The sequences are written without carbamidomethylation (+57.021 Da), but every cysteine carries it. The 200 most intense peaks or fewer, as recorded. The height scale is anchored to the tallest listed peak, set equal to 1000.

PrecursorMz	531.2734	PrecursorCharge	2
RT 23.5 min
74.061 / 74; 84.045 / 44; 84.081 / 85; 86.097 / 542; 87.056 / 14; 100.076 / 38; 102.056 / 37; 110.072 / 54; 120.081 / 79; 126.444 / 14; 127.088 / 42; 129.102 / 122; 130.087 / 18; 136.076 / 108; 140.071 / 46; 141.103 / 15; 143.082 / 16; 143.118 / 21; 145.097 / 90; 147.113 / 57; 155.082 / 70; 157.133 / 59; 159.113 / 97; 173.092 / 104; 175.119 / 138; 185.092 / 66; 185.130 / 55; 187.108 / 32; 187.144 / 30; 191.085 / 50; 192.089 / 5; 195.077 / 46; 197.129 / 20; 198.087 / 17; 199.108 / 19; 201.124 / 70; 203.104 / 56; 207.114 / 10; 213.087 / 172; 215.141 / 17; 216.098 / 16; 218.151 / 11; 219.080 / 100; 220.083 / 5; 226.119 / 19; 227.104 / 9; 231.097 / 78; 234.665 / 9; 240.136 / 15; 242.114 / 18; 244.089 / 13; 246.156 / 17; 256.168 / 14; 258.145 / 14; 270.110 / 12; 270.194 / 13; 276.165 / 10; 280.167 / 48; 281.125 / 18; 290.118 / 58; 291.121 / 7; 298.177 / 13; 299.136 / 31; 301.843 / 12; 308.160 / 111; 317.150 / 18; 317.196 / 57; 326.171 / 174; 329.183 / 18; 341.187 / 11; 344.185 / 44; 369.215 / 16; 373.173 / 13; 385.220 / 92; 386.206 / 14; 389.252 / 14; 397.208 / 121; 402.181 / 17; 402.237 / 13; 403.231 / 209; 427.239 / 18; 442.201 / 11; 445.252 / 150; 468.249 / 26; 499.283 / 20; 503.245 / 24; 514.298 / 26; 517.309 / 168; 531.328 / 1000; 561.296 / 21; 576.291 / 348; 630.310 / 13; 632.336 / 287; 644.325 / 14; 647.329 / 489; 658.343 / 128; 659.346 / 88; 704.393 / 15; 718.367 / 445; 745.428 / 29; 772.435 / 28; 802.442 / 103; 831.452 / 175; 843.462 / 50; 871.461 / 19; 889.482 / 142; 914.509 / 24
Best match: ETLAAMQAAR (99%)
Mods: none | Formula: C43H76N14O15S | Monoisotopic mass: 1060.5335 Da | Bonds covered: 8 of 9 | From protein: Vacuolar-sorting protein SNF7 (SMACR_03977, A0A8S9A368) | Species: Sordaria macrospora | Neutral mass: 1060.532 Da | Stretches of unproven order: E1-T2
Fragment assignments: y(1) = 175.119 | y(2) = 246.156 | y(3) = 317.196 | y(4) = 445.252 | y(5) = 576.291 | y(6) = 647.329 | y(7) = 718.367 | y(8) = 831.452 | b(2) = 231.097 | b(3) = 344.185 | y(4)-H2O = 427.239 | b(2)-H2O = 213.087 | b(3)-H2O = 326.171 | b(4)-H2O = 397.208 | b(5)-H2O = 468.249 | a(1) = 102.056 | a(2) = 203.104 | int(AA) = 143.082 | int(LA-CO) = 157.133 | int(LA) = 185.130 | int(TL-CO) = 187.144 | int(TL-H2O) = 197.129 | int(TL) = 215.141 | int(LAA) = 256.168 | int(AAMQ) = 402.181 | imm. T = 74.061 | imm. E-H2O = 84.045 | imm. L/I = 86.097

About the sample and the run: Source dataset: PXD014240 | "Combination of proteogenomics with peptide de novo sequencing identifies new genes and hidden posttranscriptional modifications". The material is from Sordaria macrospora. Recorded for this sample: strain: R19027 (wild type); genotype: wild type; genome: PRJNA391581; material: mycelium; time: 7 days; medium: BMM liquid medium; method: trypsin digestion, pH 8. Digestion: trypsin.